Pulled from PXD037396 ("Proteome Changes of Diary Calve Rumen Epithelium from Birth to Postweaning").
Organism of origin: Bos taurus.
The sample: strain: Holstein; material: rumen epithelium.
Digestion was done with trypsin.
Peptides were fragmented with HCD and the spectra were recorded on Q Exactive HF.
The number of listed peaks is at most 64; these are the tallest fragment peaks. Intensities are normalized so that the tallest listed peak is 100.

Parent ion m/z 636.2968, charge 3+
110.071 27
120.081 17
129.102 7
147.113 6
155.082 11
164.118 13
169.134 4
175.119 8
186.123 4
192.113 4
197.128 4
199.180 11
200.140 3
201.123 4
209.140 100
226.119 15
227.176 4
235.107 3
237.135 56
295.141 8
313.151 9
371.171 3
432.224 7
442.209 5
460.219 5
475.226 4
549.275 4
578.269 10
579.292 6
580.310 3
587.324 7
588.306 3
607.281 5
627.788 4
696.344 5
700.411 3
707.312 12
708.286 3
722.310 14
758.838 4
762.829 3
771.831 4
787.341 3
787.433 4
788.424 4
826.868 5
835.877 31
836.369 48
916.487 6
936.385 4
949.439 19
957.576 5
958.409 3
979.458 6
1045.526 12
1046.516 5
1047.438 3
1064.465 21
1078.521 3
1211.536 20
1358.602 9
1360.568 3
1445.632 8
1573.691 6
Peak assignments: y1 at 147.113; y4 at 578.269; y5 at 707.312; y7 at 949.439; y7^2+ at 475.226; y8 at 1064.465; y9 at 1211.536; y10 at 1358.602; y11 at 1445.632; y12^2+ at 758.838; y13 at 1573.691; y14^2+ at 835.877; b2 at 237.135; b6 at 549.275; b7 at 696.344; y1-H2O at 129.102; y8-NH3 at 1047.438; y14-H2O^2+ at 826.868; a2 at 209.140; internal PG at 155.082; internal VP-CO at 169.134; internal VP at 197.128; internal PGA at 226.119; internal SF at 235.107; internal FF at 295.141; internal PGAS at 313.151; internal PGASF at 460.219; imm H at 110.071; imm F at 120.081
Match: HVPGASFFDIEEC[Carbamidomethyl]RDK
Match confidence: high
Not ruled out: none
Modified residues: carbamidomethylation on C13
Elemental formula: C83H123N23O27S
Theoretical neutral mass: 1905.8679 Da
Cleavages seen: 11 of 15
Precursor neutral mass: 1905.869 Da
Residues whose order the peaks leave open: H1-V2, I10-E11, C13-D15